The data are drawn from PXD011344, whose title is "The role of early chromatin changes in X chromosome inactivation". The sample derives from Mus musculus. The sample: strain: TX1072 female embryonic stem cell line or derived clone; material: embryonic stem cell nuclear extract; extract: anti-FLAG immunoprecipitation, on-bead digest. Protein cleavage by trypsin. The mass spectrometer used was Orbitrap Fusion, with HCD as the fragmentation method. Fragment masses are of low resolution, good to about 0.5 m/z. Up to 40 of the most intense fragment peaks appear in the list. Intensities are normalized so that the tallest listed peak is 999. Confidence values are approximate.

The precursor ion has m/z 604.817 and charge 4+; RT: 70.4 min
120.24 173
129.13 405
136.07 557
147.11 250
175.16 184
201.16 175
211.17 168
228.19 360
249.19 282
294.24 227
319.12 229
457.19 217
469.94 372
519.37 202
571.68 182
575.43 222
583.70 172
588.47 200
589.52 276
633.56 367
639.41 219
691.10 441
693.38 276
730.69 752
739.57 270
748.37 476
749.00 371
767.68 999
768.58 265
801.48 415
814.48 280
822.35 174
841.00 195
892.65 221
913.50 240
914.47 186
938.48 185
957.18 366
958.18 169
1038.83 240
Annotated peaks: 147.11 = y1, 294.24 = y2, 814.48 = y6, 913.50 = y7, 571.68 = y9++, 892.65 = y14++, 957.18 = y15++, 1038.83 = y16++, 730.69 = y17+++, 228.19 = b2, 129.13 = y1-H2O, 211.17 = b2-NH3, 457.19 = y3 or y7++, 120.24 = imm(F), 136.07 = imm(Y)
Match: VQLYELKTYHEVVDEIYFK 0.99
Molecular formula: C115H170N24O33; Calculated mass: 2415.2362 Da; Intensity explained: 39%; Bonds covered: 9 of 18